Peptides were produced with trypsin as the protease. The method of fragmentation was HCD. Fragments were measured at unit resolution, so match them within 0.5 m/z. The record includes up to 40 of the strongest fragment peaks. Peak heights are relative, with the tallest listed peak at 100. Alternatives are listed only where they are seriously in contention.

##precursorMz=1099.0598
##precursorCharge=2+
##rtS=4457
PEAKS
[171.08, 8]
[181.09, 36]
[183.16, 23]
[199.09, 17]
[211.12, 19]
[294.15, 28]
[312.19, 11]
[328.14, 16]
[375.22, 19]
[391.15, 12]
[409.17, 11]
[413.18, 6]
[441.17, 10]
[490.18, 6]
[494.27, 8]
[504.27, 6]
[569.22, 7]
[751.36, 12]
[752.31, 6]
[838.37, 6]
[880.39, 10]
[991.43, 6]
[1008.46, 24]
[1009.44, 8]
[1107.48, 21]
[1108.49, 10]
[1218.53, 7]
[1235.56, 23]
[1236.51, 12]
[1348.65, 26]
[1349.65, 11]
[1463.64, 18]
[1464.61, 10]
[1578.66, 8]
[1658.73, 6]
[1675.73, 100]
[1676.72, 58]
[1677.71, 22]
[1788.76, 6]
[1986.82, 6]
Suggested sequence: PLPTLPDDIQVQENFDLSR
Confidence: 0.98
Chemical formula: C97H153N25O33; Calculated mass: 2196.1063 Da; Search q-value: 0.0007; Specificity: one end was not made by the enzyme; Order not fixed by the main ion series: P1-L2, P3-T4, N14-F15, L17-R19
Labelled peaks: 1675.73: y14, 1676.72: y14 M+1, 1348.65: y11, 1008.46: y8, 1235.56: y10, 183.16: a2, 1107.48: y9, 211.12: b2, 375.22: y3, 1463.64: y12, 391.15: b4-H2O, 1236.51: y10 M+1, 751.36: y6, 409.17: b4, 1349.65: y11 M+1, 880.39: y7, 1108.49: y9 M+1, 1464.61: y12 M+1, 1009.44: y8 M+1, 494.27: a5, 1578.66: y13, 1218.53: y10-NH3, 1658.73: y14-NH3, 991.43: y8-NH3, 838.37: y14++, 1788.76: y15, 504.27: b5-H2O, 752.31: y6 M+1, 1986.82: y17, 490.18: y4